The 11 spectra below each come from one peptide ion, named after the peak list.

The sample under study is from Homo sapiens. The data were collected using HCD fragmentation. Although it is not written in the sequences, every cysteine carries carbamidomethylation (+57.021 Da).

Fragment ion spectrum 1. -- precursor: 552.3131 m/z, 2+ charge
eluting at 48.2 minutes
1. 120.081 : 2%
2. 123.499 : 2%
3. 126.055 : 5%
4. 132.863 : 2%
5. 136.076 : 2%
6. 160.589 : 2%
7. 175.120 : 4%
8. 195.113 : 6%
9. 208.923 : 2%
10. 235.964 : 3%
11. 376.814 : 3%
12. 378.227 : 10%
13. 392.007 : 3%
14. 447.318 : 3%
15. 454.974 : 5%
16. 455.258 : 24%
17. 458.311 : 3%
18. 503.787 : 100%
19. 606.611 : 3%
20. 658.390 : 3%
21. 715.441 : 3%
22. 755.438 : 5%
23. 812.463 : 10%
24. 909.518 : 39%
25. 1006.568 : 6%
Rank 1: PPPGPAEGLLR
P(correct): 0.99
Precursor error: -1.7 ppm
Matched intensity: 84%
Bonds covered: 7 of 10
Protein's organism: Homo sapiens
Identified fragments:
y1	175.12
y4	458.31
y6	658.39
y7	755.44
y7²⁺	378.23
y8	812.46
y9	909.52
y9²⁺	455.26
y10	1006.57
y10²⁺	503.79
b2	195.11

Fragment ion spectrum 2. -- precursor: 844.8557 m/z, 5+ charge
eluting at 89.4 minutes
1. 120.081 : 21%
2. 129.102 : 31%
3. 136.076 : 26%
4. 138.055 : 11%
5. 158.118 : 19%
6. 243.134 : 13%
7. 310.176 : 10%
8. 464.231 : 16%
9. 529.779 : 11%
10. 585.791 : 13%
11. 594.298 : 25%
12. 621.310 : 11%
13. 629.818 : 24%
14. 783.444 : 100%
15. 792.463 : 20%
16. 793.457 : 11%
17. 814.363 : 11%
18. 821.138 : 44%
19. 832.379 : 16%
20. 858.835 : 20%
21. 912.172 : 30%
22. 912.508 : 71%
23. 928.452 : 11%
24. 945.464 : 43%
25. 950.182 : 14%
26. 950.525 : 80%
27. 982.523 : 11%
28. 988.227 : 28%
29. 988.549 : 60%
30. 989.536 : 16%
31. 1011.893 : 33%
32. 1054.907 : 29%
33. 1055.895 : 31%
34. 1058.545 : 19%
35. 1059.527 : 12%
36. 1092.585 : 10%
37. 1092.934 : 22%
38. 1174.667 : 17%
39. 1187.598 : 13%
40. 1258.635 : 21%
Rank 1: KDGNASGTTLLEALDCILPPTRPTDKPLRLPLQ[Deamidated]DVYKI
P(correct): 0.85
Competing matches: none of these [0.15]
Precursor error: -3.3 ppm
Matched intensity: 72%
Bonds covered: 10 of 37
Identified fragments:
y20²⁺	1174.67
y20³⁺	783.44
y21³⁺	821.14
y22³⁺	858.84
y23³⁺	912.17
y24³⁺	950.53
y25³⁺	988.23
y26³⁺	1011.89
y27³⁺	1054.91
b9	832.38
b10	945.46
b11	1058.55
b11²⁺	529.78
b12	1187.60
b12²⁺	594.30
b13	1258.64
b13²⁺	629.82
y5-H2O²⁺	310.18
b9-H2O	814.36
b10-NH3	928.45
b10-H2O²⁺	464.23
b12-NH3²⁺	585.79
b13-NH3²⁺	621.31
internal LE	243.13
Imm-Y	136.08
y23³⁺ isotope	912.51

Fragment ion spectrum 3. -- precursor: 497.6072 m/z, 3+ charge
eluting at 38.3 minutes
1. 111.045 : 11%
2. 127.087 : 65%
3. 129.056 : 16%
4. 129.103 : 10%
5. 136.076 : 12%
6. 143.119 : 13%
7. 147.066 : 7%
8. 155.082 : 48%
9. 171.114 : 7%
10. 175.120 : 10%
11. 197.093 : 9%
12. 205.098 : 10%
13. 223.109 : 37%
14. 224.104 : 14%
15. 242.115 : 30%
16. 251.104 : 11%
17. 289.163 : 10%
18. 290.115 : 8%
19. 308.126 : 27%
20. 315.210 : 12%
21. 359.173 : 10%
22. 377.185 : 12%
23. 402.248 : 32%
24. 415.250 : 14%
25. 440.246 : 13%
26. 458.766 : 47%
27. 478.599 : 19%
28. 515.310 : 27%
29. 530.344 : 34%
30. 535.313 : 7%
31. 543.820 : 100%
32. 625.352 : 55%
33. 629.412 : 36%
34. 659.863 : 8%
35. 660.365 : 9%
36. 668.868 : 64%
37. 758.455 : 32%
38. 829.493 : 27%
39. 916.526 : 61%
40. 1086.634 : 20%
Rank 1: GPSYGLSAEVKNRL
P(correct): 0.99
Precursor error: +7.3 ppm
Matched intensity: 88%
Bonds covered: 11 of 13
Protein's organism: Homo sapiens
Identified fragments:
y3	402.25
y4	530.34
y5	629.41
y5²⁺	315.21
y6	758.46
y7	829.49
y7²⁺	415.25
y8	916.53
y8²⁺	458.77
y9²⁺	515.31
y10	1086.63
y10²⁺	543.82
y11²⁺	625.35
y12²⁺	668.87
y13³⁺	478.60
b2	155.08
b3	242.12
y12-H2O²⁺	659.86
b3-H2O	224.10
a2	127.09
internal GL-CO	143.12
internal GL	171.11
internal SY-CO	223.11
internal SY	251.10
internal SYG-H2O	290.12
internal SYG	308.13
Imm-Y	136.08
y12-H2O²⁺ isotope	660.37

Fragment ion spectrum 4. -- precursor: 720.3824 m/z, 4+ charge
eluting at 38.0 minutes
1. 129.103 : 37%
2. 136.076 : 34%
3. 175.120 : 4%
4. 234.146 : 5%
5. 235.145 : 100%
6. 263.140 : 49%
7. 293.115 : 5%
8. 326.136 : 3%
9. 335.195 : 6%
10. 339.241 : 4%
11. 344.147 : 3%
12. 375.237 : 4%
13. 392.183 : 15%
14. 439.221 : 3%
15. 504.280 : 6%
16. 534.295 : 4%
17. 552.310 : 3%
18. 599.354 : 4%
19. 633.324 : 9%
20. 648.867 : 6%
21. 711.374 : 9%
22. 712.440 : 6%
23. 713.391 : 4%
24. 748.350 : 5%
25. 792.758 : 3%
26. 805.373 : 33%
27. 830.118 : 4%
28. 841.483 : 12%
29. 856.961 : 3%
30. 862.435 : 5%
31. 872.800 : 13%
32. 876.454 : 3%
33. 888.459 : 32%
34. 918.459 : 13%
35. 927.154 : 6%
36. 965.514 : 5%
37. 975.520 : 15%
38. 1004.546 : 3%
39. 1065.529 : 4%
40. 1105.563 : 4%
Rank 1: VYELDKNLKPIKPM[Oxidation]QFLGDEETVR
P(correct): 0.99
Precursor error: +2.0 ppm
Matched intensity: 75%
Bonds covered: 14 of 23
Protein's organism: Homo sapiens
Identified fragments:
y1	175.12
y3	375.24
y4	504.28
y5	633.32
y6	748.35
y7	805.37
y8	918.46
y9	1065.53
y15²⁺	888.46
y22³⁺	872.80
y23³⁺	927.15
b2	263.14
b3	392.18
b7	862.44
b8	975.52
b9²⁺	552.31
b11-NH3²⁺	648.87
a2	235.15
internal YE	293.12
internal LKP	339.24
Imm-Y	136.08

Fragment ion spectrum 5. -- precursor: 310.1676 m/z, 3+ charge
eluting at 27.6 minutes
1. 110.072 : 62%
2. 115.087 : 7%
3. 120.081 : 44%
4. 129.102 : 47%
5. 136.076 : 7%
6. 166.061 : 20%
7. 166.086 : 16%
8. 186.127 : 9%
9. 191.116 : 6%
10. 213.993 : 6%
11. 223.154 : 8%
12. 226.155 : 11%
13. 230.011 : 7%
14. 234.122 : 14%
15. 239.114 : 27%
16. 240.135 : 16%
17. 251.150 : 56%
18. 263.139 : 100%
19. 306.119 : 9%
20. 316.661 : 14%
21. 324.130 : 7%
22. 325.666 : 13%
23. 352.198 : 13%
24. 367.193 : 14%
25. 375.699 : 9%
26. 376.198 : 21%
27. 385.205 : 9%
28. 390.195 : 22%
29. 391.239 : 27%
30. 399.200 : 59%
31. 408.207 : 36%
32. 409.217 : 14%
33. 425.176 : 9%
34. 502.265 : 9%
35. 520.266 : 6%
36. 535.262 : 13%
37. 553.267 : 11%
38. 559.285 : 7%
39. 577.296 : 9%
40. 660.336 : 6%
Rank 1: IHTGEKPF
P(correct): 0.90
Competing matches: LHTGEKPF [0.10]
The sequence fits with Ile and with Leu.
Precursor error: -0.5 ppm
Matched intensity: 61%
Bonds covered: 6 of 7
Identified fragments under the best match:
y1	166.09
y2	263.14
y5	577.30
y7²⁺	408.21
b2	251.15
b3	352.20
b4	409.22
y4-H2O	502.27
y5-H2O	559.29
y6-H2O	660.34
y7-H2O²⁺	399.20
a2	223.15
internal KP	226.16
internal HT	239.11
internal HTGE	425.18
Imm-H	110.07
Imm-F	120.08

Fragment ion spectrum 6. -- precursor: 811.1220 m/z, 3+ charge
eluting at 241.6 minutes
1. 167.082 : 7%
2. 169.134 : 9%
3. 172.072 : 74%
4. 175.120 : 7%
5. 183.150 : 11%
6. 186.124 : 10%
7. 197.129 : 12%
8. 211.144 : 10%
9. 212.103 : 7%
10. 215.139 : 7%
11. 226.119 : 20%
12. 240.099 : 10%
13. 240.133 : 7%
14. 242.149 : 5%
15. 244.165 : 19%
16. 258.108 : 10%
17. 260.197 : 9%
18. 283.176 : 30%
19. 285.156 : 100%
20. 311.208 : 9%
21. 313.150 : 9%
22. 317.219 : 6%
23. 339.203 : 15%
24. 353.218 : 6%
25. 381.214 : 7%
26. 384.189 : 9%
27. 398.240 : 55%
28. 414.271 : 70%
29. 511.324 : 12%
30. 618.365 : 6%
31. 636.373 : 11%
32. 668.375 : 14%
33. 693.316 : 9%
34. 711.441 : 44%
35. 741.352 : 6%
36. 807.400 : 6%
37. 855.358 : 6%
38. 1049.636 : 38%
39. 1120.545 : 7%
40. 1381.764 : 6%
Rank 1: [Carbamyl]-QILLGPNTGLSGGMPGALPSLPGKI
P(correct): 0.90
Precursor error: +5.6 ppm
Matched intensity: 75%
Bonds covered: 10 of 24
Protein's organism: Homo sapiens
Identified fragments:
y2	260.20
y3	317.22
y4	414.27
y7	711.44
y11	1049.64
y15	1381.76
b1	172.07
b2	285.16
b3	398.24
b4	511.32
b3-NH3	381.21
internal LP-CO	183.15
internal GK	186.12
internal LP	211.14
internal PN	212.10
internal PGA	226.12
internal GAL	242.15
internal PGK	283.18
internal PNT	313.15
internal PGAL	339.20

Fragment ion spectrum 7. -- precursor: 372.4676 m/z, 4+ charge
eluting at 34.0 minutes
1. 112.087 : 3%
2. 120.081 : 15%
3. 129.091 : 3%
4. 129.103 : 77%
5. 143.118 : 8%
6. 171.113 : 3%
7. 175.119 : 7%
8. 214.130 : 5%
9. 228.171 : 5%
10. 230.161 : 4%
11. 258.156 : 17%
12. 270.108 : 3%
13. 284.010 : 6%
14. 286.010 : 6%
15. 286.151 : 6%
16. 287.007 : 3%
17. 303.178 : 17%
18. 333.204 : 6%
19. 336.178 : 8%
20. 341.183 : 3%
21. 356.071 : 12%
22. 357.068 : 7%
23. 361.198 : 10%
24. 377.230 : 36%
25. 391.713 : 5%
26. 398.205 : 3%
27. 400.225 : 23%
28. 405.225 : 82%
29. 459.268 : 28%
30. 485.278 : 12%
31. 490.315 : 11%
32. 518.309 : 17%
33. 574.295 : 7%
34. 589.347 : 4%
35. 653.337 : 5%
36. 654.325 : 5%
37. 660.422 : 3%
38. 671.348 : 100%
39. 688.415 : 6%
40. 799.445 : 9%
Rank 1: RTFLAVKPDGVQR
P(correct): 0.99
Precursor error: -0.2 ppm
Matched intensity: 77%
Bonds covered: 10 of 12
Protein's organism: Homo sapiens
Identified fragments:
y1	175.12
y2	303.18
y4	459.27
y5	574.30
y6	671.35
y6²⁺	336.18
y7	799.45
y7²⁺	400.23
y9²⁺	485.28
b2	258.16
b3	405.23
b4	518.31
b5	589.35
b6	688.42
y2-NH3	286.15
y6-H2O	653.34
y6-NH3	654.33
y7-NH3²⁺	391.71
a2	230.16
a3	377.23
a4	490.32
a6	660.42
internal AV-CO	143.12
internal AV	171.11
internal VK	228.17
internal PDG	270.11
internal KPD	341.18
internal KPDG	398.21
Imm-R-NH3	112.09
Imm-F	120.08

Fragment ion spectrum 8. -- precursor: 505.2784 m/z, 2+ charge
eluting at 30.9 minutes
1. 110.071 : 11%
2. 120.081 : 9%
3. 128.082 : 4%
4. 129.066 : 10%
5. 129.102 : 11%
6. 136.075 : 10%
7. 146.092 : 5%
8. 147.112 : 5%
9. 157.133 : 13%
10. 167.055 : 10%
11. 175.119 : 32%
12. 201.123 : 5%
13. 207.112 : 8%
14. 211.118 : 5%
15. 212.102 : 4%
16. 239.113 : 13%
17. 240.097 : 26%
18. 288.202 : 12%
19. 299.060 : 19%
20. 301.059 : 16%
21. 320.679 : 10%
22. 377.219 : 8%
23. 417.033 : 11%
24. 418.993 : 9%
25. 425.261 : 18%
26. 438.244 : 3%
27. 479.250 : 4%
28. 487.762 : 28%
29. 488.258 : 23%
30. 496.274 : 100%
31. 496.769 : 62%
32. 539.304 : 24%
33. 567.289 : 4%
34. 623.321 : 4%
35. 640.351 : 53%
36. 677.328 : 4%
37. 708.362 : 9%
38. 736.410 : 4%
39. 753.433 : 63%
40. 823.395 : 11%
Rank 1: QQLTNHIR
P(correct): 0.99
Precursor error: -4.2 ppm
Matched intensity: 65%
Bonds covered: 6 of 7
Identified fragments:
y1	175.12
y2	288.20
y3	425.26
y4	539.30
y5	640.35
y5²⁺	320.68
y6	753.43
y6²⁺	377.22
y5-NH3	623.32
y6-NH3	736.41
b2-H2O	239.11
b2-NH3	240.10
b5-H2O	567.29
p-H2O²⁺	496.27
p-NH3²⁺	496.77
Imm-H	110.07

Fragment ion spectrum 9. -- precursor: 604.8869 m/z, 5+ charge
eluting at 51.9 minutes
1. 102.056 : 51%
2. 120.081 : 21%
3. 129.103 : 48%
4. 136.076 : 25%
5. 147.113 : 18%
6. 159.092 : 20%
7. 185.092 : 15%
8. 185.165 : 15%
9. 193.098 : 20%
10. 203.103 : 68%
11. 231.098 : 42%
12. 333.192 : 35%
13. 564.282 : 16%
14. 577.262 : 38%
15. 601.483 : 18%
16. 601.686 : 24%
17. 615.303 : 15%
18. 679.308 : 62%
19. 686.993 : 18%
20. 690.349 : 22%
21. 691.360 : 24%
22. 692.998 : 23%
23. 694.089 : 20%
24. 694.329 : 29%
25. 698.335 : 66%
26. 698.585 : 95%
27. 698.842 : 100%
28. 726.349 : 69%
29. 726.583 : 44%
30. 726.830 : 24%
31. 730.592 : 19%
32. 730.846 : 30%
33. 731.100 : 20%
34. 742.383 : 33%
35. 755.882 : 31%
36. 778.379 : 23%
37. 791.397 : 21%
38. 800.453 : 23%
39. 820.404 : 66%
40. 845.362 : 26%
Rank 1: TENKENEVEEVKEEGPKEMTLDEWK
P(correct): 0.90
Precursor error: +0.4 ppm
Matched intensity: 33%
Bonds covered: 8 of 24
Protein's organism: Homo sapiens
Identified fragments:
y1	147.11
y2	333.19
y4	577.26
y5	690.35
y6	791.40
y17³⁺	693.00
b2	231.10
b7	845.36
y1-H2O	129.10
a2	203.10
p-NH3⁵⁺	601.48
Imm-E	102.06
Imm-W	159.09
p-NH3⁵⁺ isotope	601.69

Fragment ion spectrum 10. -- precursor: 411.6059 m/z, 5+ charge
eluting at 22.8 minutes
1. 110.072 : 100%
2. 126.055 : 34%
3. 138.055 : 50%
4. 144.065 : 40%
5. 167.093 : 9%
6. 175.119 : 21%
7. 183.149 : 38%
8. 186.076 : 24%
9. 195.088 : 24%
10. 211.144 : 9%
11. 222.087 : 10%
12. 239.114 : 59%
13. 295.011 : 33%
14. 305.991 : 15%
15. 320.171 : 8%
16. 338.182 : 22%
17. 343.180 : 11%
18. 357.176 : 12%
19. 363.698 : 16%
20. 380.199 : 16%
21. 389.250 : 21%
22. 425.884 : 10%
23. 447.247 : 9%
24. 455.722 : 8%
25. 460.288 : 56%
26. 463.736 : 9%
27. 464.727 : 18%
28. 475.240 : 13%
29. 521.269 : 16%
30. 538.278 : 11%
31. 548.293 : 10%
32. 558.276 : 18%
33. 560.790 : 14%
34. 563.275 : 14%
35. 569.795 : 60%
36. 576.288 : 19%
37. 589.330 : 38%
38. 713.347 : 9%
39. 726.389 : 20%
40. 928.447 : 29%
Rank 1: [Carbamyl]-KTHMTHHPISDHEATLR
P(correct): 0.99
Precursor error: +0.9 ppm
Matched intensity: 59%
Bonds covered: 10 of 16
Identified fragments:
y1	175.12
y3	389.25
y4	460.29
y5	589.33
y6	726.39
y6²⁺	363.70
y8	928.45
y8²⁺	464.73
y9²⁺	521.27
y10²⁺	569.80
y10³⁺	380.20
y11³⁺	425.88
y15⁵⁺	357.18
y8-H2O²⁺	455.72
y10-H2O²⁺	560.79
internal PI-CO	183.15
internal PI	211.14
internal TH	239.11
Imm-H	110.07

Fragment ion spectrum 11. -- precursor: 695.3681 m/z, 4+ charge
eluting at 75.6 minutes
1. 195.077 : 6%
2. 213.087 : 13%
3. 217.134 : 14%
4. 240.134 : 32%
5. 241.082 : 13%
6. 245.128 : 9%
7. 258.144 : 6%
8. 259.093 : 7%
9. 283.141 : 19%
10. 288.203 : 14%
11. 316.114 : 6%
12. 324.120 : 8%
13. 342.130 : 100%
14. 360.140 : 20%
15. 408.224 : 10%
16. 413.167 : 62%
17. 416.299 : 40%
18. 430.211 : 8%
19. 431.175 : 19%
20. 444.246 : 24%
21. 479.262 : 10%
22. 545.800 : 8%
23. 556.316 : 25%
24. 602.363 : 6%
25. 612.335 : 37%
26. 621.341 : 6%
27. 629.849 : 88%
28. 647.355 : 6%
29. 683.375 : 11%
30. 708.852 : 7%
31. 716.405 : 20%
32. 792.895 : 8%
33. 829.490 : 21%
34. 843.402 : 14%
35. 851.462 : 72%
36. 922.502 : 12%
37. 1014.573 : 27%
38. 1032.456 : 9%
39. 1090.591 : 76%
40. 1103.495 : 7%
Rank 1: [Carbamyl]-LVSATMSGVTTCLRFPGQLNADLRK
P(correct): 0.90
Precursor error: +4.2 ppm
Matched intensity: 33%
Bonds covered: 7 of 24
Identified fragments:
y3	416.30
y5	602.36
y6	716.41
y7	829.49
y9	1014.57
y10²⁺	556.32
y11²⁺	629.85
y11-NH3²⁺	621.34
internal VSA-H2O	240.13
internal VSA	258.14
internal PGQ	283.14
internal FPGQ	430.21